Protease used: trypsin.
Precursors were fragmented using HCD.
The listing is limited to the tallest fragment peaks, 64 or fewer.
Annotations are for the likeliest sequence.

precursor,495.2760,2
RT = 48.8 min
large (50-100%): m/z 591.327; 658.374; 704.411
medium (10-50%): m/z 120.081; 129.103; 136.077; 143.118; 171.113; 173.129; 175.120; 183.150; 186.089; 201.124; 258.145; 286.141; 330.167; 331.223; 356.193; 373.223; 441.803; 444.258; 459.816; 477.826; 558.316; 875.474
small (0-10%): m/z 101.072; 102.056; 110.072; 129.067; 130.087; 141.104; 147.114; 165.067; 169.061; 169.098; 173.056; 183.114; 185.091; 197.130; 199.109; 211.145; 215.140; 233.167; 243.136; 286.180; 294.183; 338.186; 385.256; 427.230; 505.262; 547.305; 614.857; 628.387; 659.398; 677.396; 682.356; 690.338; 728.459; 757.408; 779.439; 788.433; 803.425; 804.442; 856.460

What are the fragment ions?
120.08 = immonium F; 141.10 = int. AP-CO; 143.12 = int. GI-CO; 169.10 = int. AP; 171.11 = int. GI; 173.06 = b2; 175.12 = y1; 199.11 = int. PT; 258.15 = a3; 286.14 = b3; 356.19 = y3-NH3; 373.22 = y3; 427.23 = y4-NH3; 444.26 = y4; 591.33 = y5; 704.41 = y6

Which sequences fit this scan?
DGILFAPTR
Conf.: secure, 99%

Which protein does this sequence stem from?
Glutamyl-tRNA(Gln) amidotransferase subunit A, mitochondrial (HER2, Q03557), residues 316 to 324.

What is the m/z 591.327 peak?
The peak at m/z 591.327 is y5: the last 5 residues (FAPTR), charge 1+.

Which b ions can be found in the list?
b2 and b3.